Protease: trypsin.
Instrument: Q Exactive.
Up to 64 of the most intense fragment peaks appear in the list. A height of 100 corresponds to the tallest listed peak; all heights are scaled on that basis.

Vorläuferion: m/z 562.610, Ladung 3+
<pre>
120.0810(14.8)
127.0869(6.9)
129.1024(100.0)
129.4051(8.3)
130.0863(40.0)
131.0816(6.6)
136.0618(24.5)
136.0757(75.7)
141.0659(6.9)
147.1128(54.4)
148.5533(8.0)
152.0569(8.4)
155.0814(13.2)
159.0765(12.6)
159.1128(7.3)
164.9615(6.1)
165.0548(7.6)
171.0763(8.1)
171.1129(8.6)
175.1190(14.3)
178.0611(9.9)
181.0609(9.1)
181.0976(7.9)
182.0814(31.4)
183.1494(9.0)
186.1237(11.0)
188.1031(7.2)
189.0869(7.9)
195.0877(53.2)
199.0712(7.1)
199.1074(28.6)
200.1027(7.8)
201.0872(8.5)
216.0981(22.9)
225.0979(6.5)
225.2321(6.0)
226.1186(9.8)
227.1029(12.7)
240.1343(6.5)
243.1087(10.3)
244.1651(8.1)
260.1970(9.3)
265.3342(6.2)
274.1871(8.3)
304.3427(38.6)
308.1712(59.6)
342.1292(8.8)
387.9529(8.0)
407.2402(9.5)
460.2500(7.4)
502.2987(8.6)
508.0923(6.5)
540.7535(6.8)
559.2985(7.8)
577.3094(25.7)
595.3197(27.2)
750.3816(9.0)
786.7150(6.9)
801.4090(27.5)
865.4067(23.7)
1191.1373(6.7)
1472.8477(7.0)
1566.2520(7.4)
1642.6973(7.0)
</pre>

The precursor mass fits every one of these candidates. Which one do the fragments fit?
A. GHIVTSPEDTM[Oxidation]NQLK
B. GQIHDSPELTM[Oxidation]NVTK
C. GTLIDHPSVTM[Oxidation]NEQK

Answer: A, GHIVTSPEDTM[Oxidation]NQLK. The counts of b and y ions that match are 9 for A, 1 for B and 3 for C.

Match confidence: 0.99
Peak assignments: y1-18 at 129.1024; y1-17 at 130.0863; y1 at 147.1128; b2 at 195.0877; y2 at 260.1970; b3 at 308.1712; internal-PED at 342.1292; b4 at 407.2402; y4 at 502.2987; b6-18 at 577.3094; b6 at 595.3197; y6 at 750.3816; y7-64 at 801.4090; y7 at 865.4067